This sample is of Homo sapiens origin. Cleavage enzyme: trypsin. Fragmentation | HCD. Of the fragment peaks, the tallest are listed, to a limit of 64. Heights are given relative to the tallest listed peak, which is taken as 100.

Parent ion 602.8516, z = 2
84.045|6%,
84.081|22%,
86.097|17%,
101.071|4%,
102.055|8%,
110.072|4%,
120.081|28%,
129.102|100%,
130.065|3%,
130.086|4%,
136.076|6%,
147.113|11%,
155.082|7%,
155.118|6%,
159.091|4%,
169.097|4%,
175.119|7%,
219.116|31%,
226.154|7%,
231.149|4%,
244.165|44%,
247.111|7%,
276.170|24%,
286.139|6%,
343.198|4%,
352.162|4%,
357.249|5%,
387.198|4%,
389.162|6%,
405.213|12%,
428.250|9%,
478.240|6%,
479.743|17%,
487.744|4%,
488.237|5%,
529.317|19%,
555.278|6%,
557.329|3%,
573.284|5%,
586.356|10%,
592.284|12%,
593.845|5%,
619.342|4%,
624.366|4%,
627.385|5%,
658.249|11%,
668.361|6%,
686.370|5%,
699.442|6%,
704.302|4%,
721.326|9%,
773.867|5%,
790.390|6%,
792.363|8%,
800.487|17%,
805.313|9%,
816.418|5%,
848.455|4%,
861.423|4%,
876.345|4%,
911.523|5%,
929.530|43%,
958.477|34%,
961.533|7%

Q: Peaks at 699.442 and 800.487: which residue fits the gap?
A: Between the peaks lies a gap of 101.045, matching threonine (T), for which the residue mass is 101.048.

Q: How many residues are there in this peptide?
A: 10 residues.

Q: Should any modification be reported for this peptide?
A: No, none.

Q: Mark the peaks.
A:
y1	147.113
y2	244.165
y3	357.249
y5	586.356
y6	699.442
y7	800.487
y8	929.530
y9^2	529.317
b2	276.170
b3	405.213
b5	619.342
b7	848.455
b8	961.533
y1-18	129.102
y1-17	130.086
y2-18	226.154
y8-18	911.523
parent-18^2	593.845
internal-ITQ	343.198
imm E-18	84.045
imm K-17	84.081
imm L/I	86.097
imm Q	101.071
imm E	102.055
imm F	120.081

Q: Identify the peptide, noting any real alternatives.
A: FKETITQIPK
Certainty: secure